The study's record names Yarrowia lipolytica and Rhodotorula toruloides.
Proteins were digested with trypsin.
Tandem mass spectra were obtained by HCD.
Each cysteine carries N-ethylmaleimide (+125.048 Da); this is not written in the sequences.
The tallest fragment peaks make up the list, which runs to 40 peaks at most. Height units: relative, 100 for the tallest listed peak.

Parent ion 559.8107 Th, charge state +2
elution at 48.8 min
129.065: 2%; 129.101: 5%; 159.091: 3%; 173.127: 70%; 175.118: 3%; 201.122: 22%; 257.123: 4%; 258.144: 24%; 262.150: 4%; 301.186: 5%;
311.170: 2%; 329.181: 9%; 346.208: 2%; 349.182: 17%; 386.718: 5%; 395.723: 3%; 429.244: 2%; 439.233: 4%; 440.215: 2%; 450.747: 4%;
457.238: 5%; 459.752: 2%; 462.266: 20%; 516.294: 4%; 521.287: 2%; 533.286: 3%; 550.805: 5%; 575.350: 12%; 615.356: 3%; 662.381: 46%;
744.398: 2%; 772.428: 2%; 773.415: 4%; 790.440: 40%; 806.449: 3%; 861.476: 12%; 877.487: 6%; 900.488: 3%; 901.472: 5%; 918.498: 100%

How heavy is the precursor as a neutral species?
1117.607 Da, from (m/z − 1.00728) × 2.

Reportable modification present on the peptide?
No, there is none to report.

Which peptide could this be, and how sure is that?
1. SLGAQSLLSSR (firm)

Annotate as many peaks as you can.
y9: 918.50
a2: 173.13
y6: 662.38
y7: 790.44
b3: 258.14
b2: 201.12
y4: 462.27
y3: 349.18
y5: 575.35
y8: 861.48
b4: 329.18
parent-H2O++: 550.81
a4: 301.19
y9-NH3: 901.47
b5: 457.24
y7-H2O++: 386.72
y2: 262.15
b5-H2O: 439.23
y10++: 516.29
y7-NH3: 773.42
y9-H2O++: 450.75
internal GAQ: 257.12
y7++: 395.72
y9-H2O: 900.49
y1: 175.12
internal GA: 129.07
y7-H2O: 772.43
b4-H2O: 311.17
y9++: 459.75
b5-NH3: 440.22
a5: 429.24